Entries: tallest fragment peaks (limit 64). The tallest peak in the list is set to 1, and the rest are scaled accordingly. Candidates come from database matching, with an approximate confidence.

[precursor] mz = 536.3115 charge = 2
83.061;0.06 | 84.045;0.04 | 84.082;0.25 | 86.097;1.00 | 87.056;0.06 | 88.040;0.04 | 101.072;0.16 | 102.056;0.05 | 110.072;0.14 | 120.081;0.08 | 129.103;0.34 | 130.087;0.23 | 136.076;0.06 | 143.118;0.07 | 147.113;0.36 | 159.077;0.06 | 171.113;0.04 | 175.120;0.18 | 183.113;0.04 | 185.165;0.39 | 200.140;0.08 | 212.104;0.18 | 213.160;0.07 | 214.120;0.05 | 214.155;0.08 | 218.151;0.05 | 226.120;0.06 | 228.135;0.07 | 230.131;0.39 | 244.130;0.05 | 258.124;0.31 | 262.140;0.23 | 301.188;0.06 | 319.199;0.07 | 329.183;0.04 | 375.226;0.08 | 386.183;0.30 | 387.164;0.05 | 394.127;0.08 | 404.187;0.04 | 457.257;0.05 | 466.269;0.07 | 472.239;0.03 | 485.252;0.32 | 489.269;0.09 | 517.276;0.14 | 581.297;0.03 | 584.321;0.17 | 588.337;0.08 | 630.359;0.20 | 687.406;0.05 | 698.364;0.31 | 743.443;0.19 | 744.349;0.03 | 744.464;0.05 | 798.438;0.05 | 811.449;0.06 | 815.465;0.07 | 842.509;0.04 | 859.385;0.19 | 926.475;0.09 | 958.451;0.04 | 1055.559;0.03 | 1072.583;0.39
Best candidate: ASAVLILNDR (0.99)
Modified residues: none
Chemical formula: C46H82N14O15
Calculated mass: 1070.6084 Da
Bond coverage: 7 of 9
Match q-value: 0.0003
Protein match: Alanine dehydrogenase (SRIMR7_20510, A0ABY3Z3Y4)
Species: Streptomyces rimosus
Measured neutral mass: 1070.608 Da
Labelled peaks: imm(L/I) at 86.097, y3-18 at 386.183, y5 at 630.359, y6 at 743.443, y1 at 175.120, b3-18 at 212.104, y4 at 517.276, imm(N) at 87.056, b2 at 159.077, a4 at 301.188, y3-17 at 387.164, b4 at 329.183, y7 at 842.509, imm(D) at 88.040, y3 at 404.187

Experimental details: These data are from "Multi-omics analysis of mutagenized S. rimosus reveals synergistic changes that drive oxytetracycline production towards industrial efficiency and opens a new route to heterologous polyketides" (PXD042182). The sample was obtained from Streptomyces rimosus subsp. rimosus. Recorded for this sample: material: cells. The peptides come from proteins digested with trypsin. The measurements were made on Q Exactive HF. Fragment m/z values are singly charged equivalents where a charge could be assigned, and as recorded otherwise.